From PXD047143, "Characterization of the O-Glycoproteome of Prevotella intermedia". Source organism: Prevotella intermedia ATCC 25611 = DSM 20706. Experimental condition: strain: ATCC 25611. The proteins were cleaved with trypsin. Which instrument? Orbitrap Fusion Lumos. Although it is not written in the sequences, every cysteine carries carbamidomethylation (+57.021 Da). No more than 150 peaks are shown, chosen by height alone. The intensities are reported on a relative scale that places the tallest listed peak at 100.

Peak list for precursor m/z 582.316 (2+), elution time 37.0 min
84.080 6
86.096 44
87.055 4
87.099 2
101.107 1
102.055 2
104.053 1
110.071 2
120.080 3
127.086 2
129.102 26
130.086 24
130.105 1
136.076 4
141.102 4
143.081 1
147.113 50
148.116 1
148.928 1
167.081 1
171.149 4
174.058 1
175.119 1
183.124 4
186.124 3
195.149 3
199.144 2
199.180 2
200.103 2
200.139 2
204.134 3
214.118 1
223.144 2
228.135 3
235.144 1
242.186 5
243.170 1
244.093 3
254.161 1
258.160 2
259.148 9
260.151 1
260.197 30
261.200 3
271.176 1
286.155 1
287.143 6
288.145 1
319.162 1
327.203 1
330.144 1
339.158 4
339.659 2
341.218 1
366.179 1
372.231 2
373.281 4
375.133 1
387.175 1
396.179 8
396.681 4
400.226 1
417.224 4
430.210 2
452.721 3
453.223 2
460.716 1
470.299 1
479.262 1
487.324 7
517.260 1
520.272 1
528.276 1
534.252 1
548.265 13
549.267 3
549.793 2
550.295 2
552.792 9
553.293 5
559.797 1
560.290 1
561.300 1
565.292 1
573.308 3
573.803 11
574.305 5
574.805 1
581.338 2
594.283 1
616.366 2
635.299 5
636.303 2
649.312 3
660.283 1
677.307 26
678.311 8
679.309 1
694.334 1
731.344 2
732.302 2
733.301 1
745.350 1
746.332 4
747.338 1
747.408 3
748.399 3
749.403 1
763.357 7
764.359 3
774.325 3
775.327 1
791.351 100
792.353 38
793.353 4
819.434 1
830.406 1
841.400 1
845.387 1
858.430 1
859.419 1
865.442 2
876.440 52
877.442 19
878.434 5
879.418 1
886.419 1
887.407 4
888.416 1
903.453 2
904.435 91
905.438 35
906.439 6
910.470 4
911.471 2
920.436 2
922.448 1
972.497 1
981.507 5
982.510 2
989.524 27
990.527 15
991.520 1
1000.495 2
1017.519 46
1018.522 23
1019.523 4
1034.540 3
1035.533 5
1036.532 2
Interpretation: [+26.0157]-RAYMENLLK
Match probability: 0.85
Alternative assignments: something else (0.15)
Monoisotopic mass: 1162.6169 Da; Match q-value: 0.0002; Measured neutral mass: 1162.617 Da; Residues the ladder does not order: none
Assignments:
147.113 → y(1)+ +K
260.197 → y(2)+ +L
373.281 → y(3)+ +L
487.324 → y(4)+ +N
616.366 → y(5)+ +E
747.408 → y(6)+ +M
910.470 → y(7)+ +Y
981.507 → y(8)+ +A
183.124 → b(1)+ +[+26.0157]-R
254.161 → b(2)+ +A
417.224 → b(3)+ +Y
548.265 → b(4)+ +M
677.307 → b(5)+ +E
339.158 → b(5)++
791.351 → b(6)+ +N
396.179 → b(6)++
904.435 → b(7)+ +L
452.721 → b(7)++
1017.519 → b(8)+ +L
129.102 → y(1)-H2O+
130.086 → y(1)-NH3+
242.186 → y(2)-H2O+
243.170 → y(2)-NH3+
470.299 → y(4)-NH3+
660.283 → b(5)-NH3+
774.325 → b(6)-NH3+
387.175 → b(6)-H2O++
886.419 → b(7)-H2O+
887.407 → b(7)-NH3+
1000.495 → b(8)-NH3+
520.272 → a(4)+
649.312 → a(5)+
763.357 → a(6)+
876.440 → a(7)+
989.524 → a(8)+
573.308 → parent-H2O++
573.803 → parent-NH3++
200.139 → internal NL-CO
228.135 → internal NL
244.093 → internal EN
341.218 → internal NLL
375.133 → internal MEN
84.080 → K-NH3 immonium
86.096 → L/I immonium
87.055 → N immonium
101.107 → K immonium
102.055 → E immonium
104.053 → M immonium
136.076 → Y immonium
87.099 → L/I immonium isotope
130.105 → y(1)-H2O+ isotope
148.116 → y(1)+ isotope
261.200 → y(2)+ isotope
339.659 → b(5)++ isotope
396.681 → b(6)++ isotope
453.223 → b(7)++ isotope
549.267 → b(4)+ isotope
574.305 → parent-NH3++ isotope
574.805 → parent-NH3++ 2nd isotope
678.311 → b(5)+ isotope
679.309 → b(5)+ 2nd isotope
764.359 → a(6)+ isotope
775.327 → b(6)-NH3+ isotope
792.353 → b(6)+ isotope
793.353 → b(6)+ 2nd isotope
877.442 → a(7)+ isotope
888.416 → b(7)-NH3+ isotope
905.438 → b(7)+ isotope
906.439 → b(7)+ 2nd isotope
911.471 → y(7)+ isotope
982.510 → y(8)+ isotope
990.527 → a(8)+ isotope
1018.522 → b(8)+ isotope
1019.523 → b(8)+ 2nd isotope